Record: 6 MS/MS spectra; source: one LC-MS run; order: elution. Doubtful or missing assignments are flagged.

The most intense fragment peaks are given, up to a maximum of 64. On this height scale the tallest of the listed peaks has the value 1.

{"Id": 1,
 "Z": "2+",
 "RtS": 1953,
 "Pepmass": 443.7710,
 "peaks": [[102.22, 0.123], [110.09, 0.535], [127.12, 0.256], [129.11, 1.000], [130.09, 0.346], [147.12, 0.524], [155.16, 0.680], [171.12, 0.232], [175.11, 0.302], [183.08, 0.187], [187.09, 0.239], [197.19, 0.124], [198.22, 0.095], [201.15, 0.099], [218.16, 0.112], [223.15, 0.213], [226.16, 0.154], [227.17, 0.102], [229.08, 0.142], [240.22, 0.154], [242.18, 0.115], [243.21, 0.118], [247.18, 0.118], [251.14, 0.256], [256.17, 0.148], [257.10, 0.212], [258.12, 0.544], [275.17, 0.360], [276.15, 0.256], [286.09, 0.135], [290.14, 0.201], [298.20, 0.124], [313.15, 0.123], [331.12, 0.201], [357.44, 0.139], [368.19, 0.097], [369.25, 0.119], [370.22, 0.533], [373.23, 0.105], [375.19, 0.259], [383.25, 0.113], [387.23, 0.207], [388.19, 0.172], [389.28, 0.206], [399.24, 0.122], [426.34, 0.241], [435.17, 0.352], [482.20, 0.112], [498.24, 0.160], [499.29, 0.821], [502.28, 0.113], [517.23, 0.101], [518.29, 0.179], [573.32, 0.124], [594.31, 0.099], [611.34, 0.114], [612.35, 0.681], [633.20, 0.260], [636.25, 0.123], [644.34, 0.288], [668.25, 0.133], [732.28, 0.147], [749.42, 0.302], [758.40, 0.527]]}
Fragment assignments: y1-H2O+ (129.11); y7+ (758.40); y1+ (147.12); precursor-H2O++ (435.17); y6+ (644.34); y3+ (389.28); b5+ (498.24); b2-NH3+ (226.16); a3+ (286.09); y5+ (573.32); b2+ (243.21); b6+ (611.34); y4+ (502.28); b6-NH3+ (594.31); b4-NH3+ (368.19)
ID: KNAALLEK
Confidence: almost certain
Source protein: thymidylate synthase (SPN3US_0229, G5DEX2) | Neutral mass: 885.527 Da | Residues whose order the peaks leave open: none

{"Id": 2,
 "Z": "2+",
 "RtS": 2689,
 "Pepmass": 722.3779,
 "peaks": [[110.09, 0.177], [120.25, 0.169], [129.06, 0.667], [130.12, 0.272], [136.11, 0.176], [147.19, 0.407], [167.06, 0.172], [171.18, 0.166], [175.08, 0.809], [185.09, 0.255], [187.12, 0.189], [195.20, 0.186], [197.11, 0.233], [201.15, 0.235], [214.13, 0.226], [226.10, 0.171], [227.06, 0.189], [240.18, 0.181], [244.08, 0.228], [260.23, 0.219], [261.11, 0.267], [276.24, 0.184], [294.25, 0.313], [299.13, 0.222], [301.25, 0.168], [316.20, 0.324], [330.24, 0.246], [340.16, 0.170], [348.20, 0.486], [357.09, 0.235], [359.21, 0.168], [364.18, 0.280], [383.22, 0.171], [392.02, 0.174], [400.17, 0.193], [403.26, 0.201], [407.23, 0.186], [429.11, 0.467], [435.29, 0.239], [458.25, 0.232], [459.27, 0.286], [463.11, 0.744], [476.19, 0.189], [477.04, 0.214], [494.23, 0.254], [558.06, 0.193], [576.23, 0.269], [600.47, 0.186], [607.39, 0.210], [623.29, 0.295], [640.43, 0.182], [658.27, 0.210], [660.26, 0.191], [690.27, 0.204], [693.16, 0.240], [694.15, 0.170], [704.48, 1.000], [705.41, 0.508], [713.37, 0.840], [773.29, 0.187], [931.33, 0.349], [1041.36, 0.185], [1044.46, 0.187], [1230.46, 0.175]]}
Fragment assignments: precursor-H2O++ (713.37); y1+ (175.08); y8+ (931.33); b2-NH3+ (197.11); b2+ (214.13); y3+ (403.26); b4+ (400.17); y5+ (660.26); y9+ (1044.46); y6+ (773.29); b6+ (600.47); b10+ (1041.36); y11+ (1230.46); b4-NH3+ (383.22)
ID: GRGEISAIQEVER
Confidence: almost certain
Neutral mass: 1442.741 Da | Residues whose order the peaks leave open: G1-R2, G3-E4, Q9-E10, V11-E12

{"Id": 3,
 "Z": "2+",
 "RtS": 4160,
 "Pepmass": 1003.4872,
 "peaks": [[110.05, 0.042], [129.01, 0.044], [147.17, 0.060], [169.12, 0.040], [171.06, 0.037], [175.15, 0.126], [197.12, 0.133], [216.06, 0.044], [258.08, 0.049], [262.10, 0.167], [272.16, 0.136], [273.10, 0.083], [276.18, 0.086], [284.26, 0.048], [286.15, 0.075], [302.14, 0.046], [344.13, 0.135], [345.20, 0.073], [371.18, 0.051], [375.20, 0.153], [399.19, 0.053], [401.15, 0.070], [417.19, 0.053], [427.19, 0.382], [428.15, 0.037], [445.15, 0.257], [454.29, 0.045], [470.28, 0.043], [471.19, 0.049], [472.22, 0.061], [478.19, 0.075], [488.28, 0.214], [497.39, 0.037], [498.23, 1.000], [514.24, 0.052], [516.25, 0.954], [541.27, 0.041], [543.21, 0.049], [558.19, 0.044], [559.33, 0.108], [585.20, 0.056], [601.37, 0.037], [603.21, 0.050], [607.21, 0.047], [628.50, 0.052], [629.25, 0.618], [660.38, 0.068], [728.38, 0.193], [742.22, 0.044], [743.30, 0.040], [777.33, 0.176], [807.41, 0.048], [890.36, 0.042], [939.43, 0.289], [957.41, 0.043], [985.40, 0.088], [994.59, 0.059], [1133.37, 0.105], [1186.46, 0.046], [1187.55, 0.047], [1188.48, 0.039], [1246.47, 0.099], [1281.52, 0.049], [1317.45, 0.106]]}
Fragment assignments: y7+ (777.33); y2+ (262.10); y1+ (175.15); y12+ (1317.45); y10+ (1133.37); y11+ (1246.47); b10-NH3+ (985.40); b3+ (273.10); y4+ (478.19); b5-NH3+ (472.22); precursor-H2O++ (994.59); b5-H2O+ (471.19); y5+ (607.21); b6-H2O+ (558.19); b8-H2O+ (742.22); y8+ (890.36)
ID: TGNTDSLALENIGLETDSR
Confidence: almost certain
Neutral mass: 2004.960 Da | Residues whose order the peaks leave open: T1-N3, T4-L7, E10-N11, G13-L14, T16-D17

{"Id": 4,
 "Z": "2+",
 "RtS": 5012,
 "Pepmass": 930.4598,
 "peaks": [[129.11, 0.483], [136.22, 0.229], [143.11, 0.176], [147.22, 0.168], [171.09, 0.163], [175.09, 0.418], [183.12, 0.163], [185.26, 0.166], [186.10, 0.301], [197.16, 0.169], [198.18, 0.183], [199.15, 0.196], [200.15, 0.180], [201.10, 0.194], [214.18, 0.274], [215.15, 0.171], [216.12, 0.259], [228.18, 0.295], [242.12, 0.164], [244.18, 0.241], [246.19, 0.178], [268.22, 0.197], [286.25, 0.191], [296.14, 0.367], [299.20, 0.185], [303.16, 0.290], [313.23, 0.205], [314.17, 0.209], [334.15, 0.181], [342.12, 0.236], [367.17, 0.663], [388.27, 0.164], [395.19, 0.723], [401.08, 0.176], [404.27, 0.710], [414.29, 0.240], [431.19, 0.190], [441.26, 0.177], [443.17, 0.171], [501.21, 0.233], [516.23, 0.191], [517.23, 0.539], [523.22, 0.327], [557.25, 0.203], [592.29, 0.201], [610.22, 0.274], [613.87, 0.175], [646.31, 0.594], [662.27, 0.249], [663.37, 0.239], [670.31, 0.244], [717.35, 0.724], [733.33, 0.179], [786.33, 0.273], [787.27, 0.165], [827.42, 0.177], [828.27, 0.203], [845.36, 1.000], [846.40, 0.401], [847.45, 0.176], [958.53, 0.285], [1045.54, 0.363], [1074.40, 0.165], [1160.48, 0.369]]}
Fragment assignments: y1-H2O+ (129.11); b9+ (786.33); y2-NH3+ (244.18); b4+ (342.12); a4+ (314.17); y1+ (147.22); b9+ M+1 (787.27); y10+ (1074.40); b2-NH3+ (183.12)
ID: QAAAQTASGDALDNATLNK
Confidence: about even
Lower-ranked matches: ALTEANGDIELAIENMR - less likely
Another sequence also explains some of the peaks.
Neutral mass: 1858.905 Da

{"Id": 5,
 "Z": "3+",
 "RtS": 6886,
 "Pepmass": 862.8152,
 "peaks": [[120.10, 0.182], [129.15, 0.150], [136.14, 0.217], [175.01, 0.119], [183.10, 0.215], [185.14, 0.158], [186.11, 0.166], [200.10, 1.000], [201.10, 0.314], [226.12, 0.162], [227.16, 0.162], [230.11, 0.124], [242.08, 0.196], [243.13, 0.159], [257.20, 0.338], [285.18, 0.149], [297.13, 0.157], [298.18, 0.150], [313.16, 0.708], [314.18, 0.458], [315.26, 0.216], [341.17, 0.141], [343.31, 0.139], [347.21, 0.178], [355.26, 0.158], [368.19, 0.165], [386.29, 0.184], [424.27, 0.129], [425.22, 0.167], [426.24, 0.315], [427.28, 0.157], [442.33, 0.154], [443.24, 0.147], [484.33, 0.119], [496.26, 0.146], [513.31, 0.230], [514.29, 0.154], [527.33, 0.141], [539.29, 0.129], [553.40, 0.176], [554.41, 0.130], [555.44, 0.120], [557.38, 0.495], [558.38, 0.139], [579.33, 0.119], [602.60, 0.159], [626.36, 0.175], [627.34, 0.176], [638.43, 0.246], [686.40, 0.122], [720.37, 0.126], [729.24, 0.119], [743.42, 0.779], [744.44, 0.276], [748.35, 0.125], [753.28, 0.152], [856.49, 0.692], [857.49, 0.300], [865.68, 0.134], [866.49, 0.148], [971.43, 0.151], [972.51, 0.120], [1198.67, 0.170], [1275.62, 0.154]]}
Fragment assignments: y7+ (743.42); y8+ (856.49); y5+ (557.38); a4+ (257.20); y8+ M+1 (857.49); y7+ M+1 (744.44); b13++ (638.43); b5+ (386.29); imm. F (120.10); y3+ (347.21); b11++ (553.40); y11+ (1198.67); b3+ (186.11); b5-H2O+ (368.19); b13+ (1275.62); y4-H2O+ (442.33); b2+ or y1-H2O+ (129.15); b4+ (285.18); y5+ M+1 (558.38); a8+ (720.37); b8+ (748.35); y6+ (686.40)
ID: AGGVTPQHPLFVAIDNLLGEPLSIK
Confidence: almost certain
Neutral mass: 2585.424 Da | Residues whose order the peaks leave open: A1-G3, P6-H8, P9-F11, V12-A13, D15-L17, P21-L22, S23-K25

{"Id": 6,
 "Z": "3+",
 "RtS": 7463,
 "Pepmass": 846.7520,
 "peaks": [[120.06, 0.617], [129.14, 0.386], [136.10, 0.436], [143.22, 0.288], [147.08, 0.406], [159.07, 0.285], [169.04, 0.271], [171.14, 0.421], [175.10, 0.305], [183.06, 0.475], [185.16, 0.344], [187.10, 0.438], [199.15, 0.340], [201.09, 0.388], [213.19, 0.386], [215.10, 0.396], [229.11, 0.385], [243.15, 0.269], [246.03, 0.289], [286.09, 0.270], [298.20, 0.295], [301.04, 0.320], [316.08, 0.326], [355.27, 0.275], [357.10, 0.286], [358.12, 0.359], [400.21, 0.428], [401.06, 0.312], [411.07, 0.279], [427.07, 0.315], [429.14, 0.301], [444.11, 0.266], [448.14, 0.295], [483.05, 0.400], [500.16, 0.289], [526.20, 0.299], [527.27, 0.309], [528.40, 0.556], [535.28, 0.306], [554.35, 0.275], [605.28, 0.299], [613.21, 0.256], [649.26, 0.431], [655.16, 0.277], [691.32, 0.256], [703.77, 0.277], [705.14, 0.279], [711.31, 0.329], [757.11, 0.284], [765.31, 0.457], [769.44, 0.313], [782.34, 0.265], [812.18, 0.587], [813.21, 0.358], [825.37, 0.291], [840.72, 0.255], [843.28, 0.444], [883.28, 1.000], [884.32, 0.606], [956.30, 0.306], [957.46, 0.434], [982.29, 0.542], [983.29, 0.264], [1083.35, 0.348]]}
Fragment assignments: y8+ (883.28); y8+ M+1 (884.32); y7+ (812.18); y9+ (982.29); b8+ (843.28); imm. Y (136.10); y6+ (649.26); b4+ (400.21); b2+ (171.14); y1+ (147.08); y7+ M+1 (813.21); y10+ (1083.35); b15-H2O++ (769.44); y5+ (535.28); b9+ (956.30); y4+ (448.14); b8-H2O+ (825.37); y2+ (246.03); a5+ (500.16); b3++ or a2+ (143.22); y15-H2O++ (782.34); y9+ M+1 (983.29); precursor-H2O+++ (840.72)
ID: VANDQSIDLVVDANTVAYNSSDVK isolated at M+1
Confidence: highly likely
Neutral mass: 2537.234 Da (M+1 peak) | Residues whose order the peaks leave open: V1-A2, N3-D4, Q5-D8, V10-N14, S21-D22

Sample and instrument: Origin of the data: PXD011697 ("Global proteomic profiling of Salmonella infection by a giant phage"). Sample organism: Salmonella phage SPN3US. Conditions of this sample: material: cells; medium: M9CA medium with glucose. The protease used was trypsin. Acquisition was done on Orbitrap Fusion Lumos. The fragment scans are low resolution (about ±0.5 m/z).